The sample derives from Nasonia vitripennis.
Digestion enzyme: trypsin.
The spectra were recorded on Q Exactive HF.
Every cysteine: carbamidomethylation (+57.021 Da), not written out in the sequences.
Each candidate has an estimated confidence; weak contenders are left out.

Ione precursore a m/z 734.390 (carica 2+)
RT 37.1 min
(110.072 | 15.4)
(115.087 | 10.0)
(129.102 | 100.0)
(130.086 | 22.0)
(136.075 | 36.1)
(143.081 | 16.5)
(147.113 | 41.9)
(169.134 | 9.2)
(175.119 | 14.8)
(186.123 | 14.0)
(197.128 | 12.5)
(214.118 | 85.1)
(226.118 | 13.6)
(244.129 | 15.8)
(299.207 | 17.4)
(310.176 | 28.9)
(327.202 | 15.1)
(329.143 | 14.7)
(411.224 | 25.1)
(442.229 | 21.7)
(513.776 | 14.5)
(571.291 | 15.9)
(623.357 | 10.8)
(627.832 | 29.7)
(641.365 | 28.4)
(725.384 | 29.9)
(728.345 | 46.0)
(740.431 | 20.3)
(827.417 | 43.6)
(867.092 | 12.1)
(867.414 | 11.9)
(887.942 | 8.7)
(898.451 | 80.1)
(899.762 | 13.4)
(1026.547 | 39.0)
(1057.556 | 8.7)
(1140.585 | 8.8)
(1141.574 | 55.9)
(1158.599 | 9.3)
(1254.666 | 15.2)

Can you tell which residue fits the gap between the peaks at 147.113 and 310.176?
The gap equals 163.063 and corresponds to tyrosine (Y), which has a residue mass of 163.063.

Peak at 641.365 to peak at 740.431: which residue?
Taking the difference yields 99.066, in agreement with valine (V), residue mass 99.068.

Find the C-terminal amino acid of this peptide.
Lysine, i.e. K.

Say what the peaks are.
y1+ 147.113; y2+ 310.176; y3+ 411.224; y6+ 728.345; y7+ 827.417; y8+ 898.451; y9+ 1026.547; y9++ 513.776; y10+ 1141.574; y10++ 571.291; y11+ 1254.666; y11++ 627.832; b3+ 214.118; b4+ 327.202; b5+ 442.229; b7+ 641.365; b8+ 740.431; b11+ 1057.556; b12+ 1158.599; y1-H2O+ 129.102; y1-NH3+ 130.086; b7-H2O+ 623.357; b12-H2O+ 1140.585; a3+ 186.123; a4+ 299.207; precursor-H2O++ 725.384; internal-DK 244.129; immonium Y 136.075

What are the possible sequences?
1. GGVLDKAVSTETYK: very strong

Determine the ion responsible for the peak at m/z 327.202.
The m/z 327.202 peak is b4+, meaning the first 4 residues (GGVL), charge 1+.

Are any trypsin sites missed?
n = 1; after K6.